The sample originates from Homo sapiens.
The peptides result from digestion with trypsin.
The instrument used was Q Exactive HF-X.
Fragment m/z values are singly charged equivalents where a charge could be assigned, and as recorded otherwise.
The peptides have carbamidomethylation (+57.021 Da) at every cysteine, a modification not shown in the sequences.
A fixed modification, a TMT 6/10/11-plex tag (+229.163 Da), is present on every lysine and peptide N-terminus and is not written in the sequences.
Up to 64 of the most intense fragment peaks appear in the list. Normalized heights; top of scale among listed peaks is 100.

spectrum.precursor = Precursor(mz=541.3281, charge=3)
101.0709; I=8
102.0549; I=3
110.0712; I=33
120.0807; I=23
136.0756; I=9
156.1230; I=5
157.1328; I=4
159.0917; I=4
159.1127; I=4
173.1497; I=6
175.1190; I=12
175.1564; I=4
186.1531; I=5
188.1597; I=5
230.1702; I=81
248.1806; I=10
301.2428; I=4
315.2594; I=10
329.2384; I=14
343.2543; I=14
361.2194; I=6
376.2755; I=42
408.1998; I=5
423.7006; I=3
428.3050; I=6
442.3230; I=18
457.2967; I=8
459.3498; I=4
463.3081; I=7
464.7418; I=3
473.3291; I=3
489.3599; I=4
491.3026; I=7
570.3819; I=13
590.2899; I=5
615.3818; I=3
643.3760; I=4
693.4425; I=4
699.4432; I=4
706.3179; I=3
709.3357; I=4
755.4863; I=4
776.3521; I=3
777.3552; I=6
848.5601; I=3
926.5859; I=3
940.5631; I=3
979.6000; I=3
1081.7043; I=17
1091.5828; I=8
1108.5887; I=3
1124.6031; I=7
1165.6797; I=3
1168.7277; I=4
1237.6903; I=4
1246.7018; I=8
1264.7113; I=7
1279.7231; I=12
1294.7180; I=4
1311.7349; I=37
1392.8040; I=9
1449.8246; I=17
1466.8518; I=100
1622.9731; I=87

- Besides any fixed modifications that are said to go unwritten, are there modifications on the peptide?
  None.

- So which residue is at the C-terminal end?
  K (lysine).

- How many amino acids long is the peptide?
  Residue count: 7.

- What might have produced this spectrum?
  LNWMKDK
Posterior probability: 99%

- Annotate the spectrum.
  immonium W 159.0917
tag ion 230.1702
a1 315.2594
b1 343.2543
y1 376.2755
b2 457.2967
y2 491.3026
a3 615.3818
b3 643.3760
y3 848.5601
y4 979.6000
y5 1165.6797
b6 1246.7018
y6 1279.7231